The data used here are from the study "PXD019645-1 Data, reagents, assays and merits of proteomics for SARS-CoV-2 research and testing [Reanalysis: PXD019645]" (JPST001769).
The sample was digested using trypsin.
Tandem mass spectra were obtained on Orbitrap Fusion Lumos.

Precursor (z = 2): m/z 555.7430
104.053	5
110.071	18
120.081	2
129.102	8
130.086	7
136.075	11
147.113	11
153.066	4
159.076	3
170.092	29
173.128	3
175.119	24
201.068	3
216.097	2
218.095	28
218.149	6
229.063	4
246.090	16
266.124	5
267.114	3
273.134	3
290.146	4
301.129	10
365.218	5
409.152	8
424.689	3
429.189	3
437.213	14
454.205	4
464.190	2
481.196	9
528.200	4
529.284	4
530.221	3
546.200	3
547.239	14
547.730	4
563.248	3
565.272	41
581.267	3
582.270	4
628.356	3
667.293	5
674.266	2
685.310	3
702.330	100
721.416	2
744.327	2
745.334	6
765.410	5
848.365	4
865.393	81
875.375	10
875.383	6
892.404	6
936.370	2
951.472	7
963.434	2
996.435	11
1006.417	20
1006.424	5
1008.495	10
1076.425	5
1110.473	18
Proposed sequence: NMYHQFDR - almost certain, 99%
Modifications: none
Matched intensity: 65%
Neutral mass: 1109.471 Da
Explained peaks:
m/z 175.119: y1
m/z 290.146: y2
m/z 437.213: y3
m/z 565.272: y4
m/z 702.330: y5
m/z 865.393: y6
m/z 996.435: y7
m/z 246.090: b2
m/z 409.152: b3
m/z 674.266: b5
m/z 936.370: b7
m/z 685.310: y5-NH3
m/z 848.365: y6-NH3
m/z 424.689: y6-NH3++
m/z 229.063: b2-NH3
m/z 528.200: b4-H2O
m/z 218.095: a2
m/z 1110.473: prec
m/z 266.124: int(HQ)
m/z 273.134: int(YH-CO)
m/z 301.129: int(YH)
m/z 429.189: int(YHQ)
m/z 104.053: immonium M
m/z 110.071: immonium H
m/z 120.081: immonium F
m/z 136.075: immonium Y
Probable co-eluting peptide: TGGEHVYFAK, 2+, precursor 554.78. Ions: y1 147.113, b2 159.076, b3 216.097, y2 218.149, y3 365.218, b6 581.267, b7 744.327